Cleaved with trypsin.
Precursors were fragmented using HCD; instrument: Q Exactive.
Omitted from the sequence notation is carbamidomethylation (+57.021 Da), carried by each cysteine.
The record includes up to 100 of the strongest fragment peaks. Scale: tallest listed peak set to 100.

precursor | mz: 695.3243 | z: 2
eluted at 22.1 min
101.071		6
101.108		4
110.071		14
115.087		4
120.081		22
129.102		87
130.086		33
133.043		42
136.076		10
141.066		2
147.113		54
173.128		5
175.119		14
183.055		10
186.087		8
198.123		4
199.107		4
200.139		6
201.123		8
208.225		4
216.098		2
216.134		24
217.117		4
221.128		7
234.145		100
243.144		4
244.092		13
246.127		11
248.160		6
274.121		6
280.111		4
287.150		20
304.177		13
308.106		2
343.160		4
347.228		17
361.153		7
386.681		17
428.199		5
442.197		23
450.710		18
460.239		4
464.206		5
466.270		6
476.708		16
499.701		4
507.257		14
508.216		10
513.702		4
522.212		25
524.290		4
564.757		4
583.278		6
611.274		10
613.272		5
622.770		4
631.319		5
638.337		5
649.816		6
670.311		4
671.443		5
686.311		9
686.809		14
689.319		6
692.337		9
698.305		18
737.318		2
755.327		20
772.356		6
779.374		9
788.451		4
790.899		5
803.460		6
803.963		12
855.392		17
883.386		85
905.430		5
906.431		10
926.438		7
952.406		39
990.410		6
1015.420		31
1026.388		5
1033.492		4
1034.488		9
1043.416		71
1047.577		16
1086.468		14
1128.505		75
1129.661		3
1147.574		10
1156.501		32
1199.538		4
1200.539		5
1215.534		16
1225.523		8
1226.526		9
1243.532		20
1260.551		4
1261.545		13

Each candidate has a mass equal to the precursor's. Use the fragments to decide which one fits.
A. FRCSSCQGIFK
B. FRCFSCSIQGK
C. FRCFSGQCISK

The answer is FRCFSGQCISK, option C.

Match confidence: very high
Fragment ions: 234.145 = y2, 129.102 = y1-H2O, 883.386 = b7, 1128.505 = a9, 1043.416 = b8, 147.113 = y1, 133.043 = imm(C(cam)), 130.086 = y1-NH3, 1156.501 = b9, 1015.420 = a8, 522.212 = b8++, 216.134 = y2-H2O, 442.197 = b7++, 120.081 = imm(F), 1243.532 = b10, 755.327 = b6, 287.150 = b2-NH3, 698.305 = b5, 855.392 = a7, 347.228 = y3, 1215.534 = a10, 686.809 = parent-NH3++, 507.257 = y4, 1086.468 = y9, 304.177 = b2, 246.127 = internal CI-CO, 611.274 = b4, 1226.526 = b10-H2O M+1, 779.374 = y7, 692.337 = y6, 686.311 = parent-H2O++, 201.123 = internal IS, 186.087 = internal GQ, 1225.523 = b10-H2O, 926.438 = y8, 361.153 = internal CIS, 101.071 = imm(Q), 274.121 = internal CI, 583.278 = a4, 1026.388 = b8-NH3, 464.206 = b3, 173.128 = internal IS-CO, 513.702 = b8-NH3++, 670.311 = a5, 280.111 = internal CF-CO, 217.117 = y2-NH3, 101.108 = imm(K), 737.318 = b6-H2O, 308.106 = internal CF